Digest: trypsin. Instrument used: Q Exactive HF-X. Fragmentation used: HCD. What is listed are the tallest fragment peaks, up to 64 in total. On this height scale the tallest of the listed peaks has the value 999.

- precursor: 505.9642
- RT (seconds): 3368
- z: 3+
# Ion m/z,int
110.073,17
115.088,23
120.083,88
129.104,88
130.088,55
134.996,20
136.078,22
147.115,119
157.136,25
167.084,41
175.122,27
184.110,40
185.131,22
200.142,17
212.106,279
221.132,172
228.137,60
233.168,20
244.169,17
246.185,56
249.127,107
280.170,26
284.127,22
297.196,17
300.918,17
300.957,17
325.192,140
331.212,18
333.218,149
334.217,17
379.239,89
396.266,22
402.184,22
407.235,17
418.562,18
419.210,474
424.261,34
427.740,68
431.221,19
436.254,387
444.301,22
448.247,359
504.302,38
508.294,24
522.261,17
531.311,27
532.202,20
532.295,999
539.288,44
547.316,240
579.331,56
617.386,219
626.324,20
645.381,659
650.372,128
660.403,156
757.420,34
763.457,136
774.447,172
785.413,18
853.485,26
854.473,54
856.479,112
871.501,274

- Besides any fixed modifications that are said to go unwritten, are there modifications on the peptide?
  Yes, the peptide is modified: deamidation on N10.

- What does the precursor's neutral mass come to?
  The expression (m/z − 1.00728) × 3 evaluates to 1514.871 Da.

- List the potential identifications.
  * RFDLIPNLVN[Deamidated]SVK [firm]

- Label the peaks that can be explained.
  532.295: b_4 | 645.381: b_5 | 419.210: b_3 | 436.254: y_8²⁺ | 448.247: y_4 | 212.106: internal PN | 871.501: y_8 | 547.316: y_5 | 617.386: a_5 | 774.447: y_7 | 660.403: y_6 | 333.218: y_3 | 325.192: internal IPN | 147.115: y_1 | 856.479: b_7 | 129.104: y_1-H2O | 120.083: F immonium | 427.740: y_8-NH3²⁺ | 228.137: internal NL | 246.185: y_2 | 130.088: y_1-NH3 | 854.473: y_8-NH3 | 539.288: internal PNLVN[Deamidated] | 184.110: internal PN-CO | 504.302: a_4 | 757.420: y_7-NH3 | 424.261: internal PNLV | 853.485: y_8-H2O | 402.184: b_3-NH3 | 626.324: internal PNLVN[Deamidated]S | 431.221: y_4-NH3 | 200.142: internal NL-CO

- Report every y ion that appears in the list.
  y1, y2, y3, y4, y5, y6, y7 and y8.